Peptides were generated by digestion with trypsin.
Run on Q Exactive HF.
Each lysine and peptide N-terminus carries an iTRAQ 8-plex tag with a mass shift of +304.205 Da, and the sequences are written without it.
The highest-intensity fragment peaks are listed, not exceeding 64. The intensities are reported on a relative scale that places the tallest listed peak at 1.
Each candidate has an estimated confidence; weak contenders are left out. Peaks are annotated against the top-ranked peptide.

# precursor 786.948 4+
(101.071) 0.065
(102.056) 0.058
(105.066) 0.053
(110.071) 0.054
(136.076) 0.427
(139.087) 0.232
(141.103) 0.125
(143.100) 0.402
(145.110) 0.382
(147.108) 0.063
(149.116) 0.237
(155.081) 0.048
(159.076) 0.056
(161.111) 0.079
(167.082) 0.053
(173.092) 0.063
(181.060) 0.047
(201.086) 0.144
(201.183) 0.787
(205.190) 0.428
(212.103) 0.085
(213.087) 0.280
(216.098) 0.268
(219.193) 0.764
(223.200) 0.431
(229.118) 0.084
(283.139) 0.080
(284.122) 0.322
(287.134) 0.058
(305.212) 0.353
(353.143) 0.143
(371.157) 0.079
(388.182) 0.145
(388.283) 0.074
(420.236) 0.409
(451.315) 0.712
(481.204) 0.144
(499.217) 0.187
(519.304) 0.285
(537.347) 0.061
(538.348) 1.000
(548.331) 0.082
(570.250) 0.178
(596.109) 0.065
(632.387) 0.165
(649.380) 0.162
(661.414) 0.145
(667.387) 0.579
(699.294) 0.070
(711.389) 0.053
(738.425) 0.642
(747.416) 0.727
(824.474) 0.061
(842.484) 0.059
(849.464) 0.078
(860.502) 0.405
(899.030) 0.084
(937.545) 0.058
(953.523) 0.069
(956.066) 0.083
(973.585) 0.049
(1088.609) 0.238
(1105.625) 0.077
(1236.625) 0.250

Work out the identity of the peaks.
101.071 -> immonium Q | 102.056 -> immonium E | 136.076 -> immonium Y | 159.076 -> internal AS | 173.092 -> internal AE-CO | 201.086 -> internal AE | 212.103 -> internal PN | 216.098 -> internal SQ | 229.118 -> internal LD | 283.139 -> internal PNA | 287.134 -> internal ASQ | 305.212 -> cleaved tag | 420.236 -> b1+ | 451.315 -> y1+ | 519.304 -> b2+ | 538.348 -> y2+ | 548.331 -> internal DK | 632.387 -> b3+ | 649.380 -> y3-H2O+ | 661.414 -> internal LDK | 667.387 -> y3+ | 711.389 -> internal DKY | 738.425 -> y4+ | 747.416 -> b4+ | 824.474 -> internal LDKY | 842.484 -> b9++ | 849.464 -> y5-NH3+ | 860.502 -> b5+ | 899.030 -> b10++ | 953.523 -> y6+ | 973.585 -> b6+ | 1088.609 -> b7+

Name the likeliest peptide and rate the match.
DVLDLLDKYLIPNASQAESK, 0.99

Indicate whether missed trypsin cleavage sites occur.
1, located after K8.

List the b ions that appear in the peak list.
b1, b2, b3, b4, b5, b6, b7, b9 and b10.